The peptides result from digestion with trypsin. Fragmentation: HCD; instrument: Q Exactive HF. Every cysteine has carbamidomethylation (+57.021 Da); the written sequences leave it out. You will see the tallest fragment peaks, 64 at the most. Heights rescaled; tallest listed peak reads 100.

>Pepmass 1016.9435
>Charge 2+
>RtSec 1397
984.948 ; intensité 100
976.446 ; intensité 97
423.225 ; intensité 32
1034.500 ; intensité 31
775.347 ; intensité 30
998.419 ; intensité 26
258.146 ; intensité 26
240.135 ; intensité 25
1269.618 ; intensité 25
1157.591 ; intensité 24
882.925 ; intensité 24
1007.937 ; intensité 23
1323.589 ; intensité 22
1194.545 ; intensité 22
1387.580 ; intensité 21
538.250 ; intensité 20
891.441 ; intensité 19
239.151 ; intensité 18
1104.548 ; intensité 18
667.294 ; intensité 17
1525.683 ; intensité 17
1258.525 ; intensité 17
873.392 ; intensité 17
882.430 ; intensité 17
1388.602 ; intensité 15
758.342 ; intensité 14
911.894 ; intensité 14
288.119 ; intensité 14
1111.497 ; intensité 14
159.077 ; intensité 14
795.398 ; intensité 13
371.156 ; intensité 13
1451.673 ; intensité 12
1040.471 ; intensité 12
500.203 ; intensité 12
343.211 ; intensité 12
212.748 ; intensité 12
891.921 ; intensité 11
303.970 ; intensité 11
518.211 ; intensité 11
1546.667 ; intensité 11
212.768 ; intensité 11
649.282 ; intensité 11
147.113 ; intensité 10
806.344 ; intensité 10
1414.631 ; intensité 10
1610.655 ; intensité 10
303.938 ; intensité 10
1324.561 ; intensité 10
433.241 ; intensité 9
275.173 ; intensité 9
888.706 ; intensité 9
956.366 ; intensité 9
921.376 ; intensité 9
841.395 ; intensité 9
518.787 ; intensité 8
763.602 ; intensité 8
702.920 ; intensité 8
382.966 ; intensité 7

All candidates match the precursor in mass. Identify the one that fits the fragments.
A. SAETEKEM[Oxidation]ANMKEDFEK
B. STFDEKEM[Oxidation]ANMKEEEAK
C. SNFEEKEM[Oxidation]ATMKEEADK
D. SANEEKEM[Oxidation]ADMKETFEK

Answer A: SAETEKEM[Oxidation]ANMKEDFEK. The counts of b and y ions that match are 16 for A, 1 for B, 1 for C and 4 for D.

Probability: 0.98
Annotation:
147.113  y1+
159.077  b2+
258.146  y2-H2O+
288.119  b3+
371.156  b4-H2O+
423.225  y3+
500.203  b5-H2O+
518.211  b5+
538.250  y4+
649.282  y5-H2O+
667.294  y5+
758.342  y12++
775.347  b7+
795.398  y6+
841.395  y14-CH4SO++
873.392  y14++
984.948  prec-CH4SO++
1007.937  prec-H2O++
1040.471  y8+
1111.497  y9+
1194.545  y10-CH4SO+
1258.525  y10+
1323.589  y11-CH4SO+
1387.580  y11+
1546.667  b14-CH4SO+
1610.655  b14+